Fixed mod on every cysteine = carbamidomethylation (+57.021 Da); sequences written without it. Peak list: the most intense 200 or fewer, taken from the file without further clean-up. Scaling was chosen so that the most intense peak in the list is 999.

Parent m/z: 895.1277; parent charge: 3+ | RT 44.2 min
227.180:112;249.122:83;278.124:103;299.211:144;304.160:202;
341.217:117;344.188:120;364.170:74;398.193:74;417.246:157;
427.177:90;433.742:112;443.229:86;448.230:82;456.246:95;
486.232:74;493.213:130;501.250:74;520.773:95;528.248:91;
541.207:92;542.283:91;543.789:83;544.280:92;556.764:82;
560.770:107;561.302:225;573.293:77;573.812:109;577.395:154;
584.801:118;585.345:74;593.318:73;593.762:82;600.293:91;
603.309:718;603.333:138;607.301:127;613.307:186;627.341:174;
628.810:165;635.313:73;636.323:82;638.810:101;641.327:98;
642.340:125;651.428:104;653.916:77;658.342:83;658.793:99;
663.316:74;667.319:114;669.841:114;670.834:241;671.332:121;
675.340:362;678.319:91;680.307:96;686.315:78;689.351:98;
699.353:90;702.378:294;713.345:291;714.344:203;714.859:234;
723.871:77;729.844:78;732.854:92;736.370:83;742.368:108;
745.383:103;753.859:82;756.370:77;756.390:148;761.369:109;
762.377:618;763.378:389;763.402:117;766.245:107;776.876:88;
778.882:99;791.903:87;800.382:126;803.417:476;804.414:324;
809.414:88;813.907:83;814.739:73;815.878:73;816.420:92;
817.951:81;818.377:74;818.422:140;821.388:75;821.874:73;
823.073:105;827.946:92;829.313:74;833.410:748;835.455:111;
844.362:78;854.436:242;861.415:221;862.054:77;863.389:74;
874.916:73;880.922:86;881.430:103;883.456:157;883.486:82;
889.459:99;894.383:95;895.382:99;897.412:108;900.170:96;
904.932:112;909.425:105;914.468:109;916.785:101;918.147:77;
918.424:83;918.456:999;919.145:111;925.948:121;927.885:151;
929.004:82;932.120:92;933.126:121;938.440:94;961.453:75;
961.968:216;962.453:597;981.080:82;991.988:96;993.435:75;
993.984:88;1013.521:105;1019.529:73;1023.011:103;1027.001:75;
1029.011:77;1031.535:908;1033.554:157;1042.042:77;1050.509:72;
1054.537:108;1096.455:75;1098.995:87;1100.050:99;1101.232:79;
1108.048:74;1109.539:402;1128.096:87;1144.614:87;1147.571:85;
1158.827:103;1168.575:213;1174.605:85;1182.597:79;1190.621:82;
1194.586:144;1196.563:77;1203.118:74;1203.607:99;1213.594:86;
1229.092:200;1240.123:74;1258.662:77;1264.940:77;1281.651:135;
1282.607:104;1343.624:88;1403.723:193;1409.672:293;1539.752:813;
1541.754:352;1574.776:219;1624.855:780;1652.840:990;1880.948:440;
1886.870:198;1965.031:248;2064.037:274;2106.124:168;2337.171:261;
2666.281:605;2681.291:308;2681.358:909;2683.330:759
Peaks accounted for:
918.456  y8
1652.840  b17
1031.535  y9
1539.752  b16
603.309  y5
803.417  y7
1880.948  b19
804.414  y7 M+1
702.378  y6
713.345  b14^2+
2064.037  b21-NH3
1168.575  b11
304.160  y2
1229.092  y24^2+
417.246  y3
883.456  b18^2+
818.422  b8-NH3
1281.651  b12
584.801  b11^2+
341.217  internal GGIL
669.841  b13^2+
227.180  b2
835.455  b8
761.369  b16-H2O^2+
1013.521  y9-H2O
881.430  y17-NH3^2+ M+1
889.459  y17^2+
641.327  b12^2+
732.854  b15-H2O^2+
1144.614  y10
880.922  y17-NH3^2+
1190.621  b24^2+
1258.662  y12
1050.509  y20^2+
Putative IDs:
* LLATANNHAFDLGSGGILDTVDAIER	0.99
Modified residues: none
Chemical formula: C116H187N33O40
Error: -0.0 ppm
Share of listed intensity explained: 29%
Backbone bonds with an ion: 16 of 25
Precursor neutral mass: 2682.361 Da
Likely also present: TFHIGGTAQVAEQSFFEASNEGTVR (3+, m/z 895.09): b2 249.122, y5 561.302, b6 613.307, y6 675.340, y7 762.377, y8 833.410, y9 962.453, y12 1343.624

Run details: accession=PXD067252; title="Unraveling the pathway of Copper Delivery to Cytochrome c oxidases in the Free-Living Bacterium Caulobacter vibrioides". The sample derives from Caulobacter vibrioides NA1000. The digest was prepared with trypsin. The measurements were made on timsTOF Pro.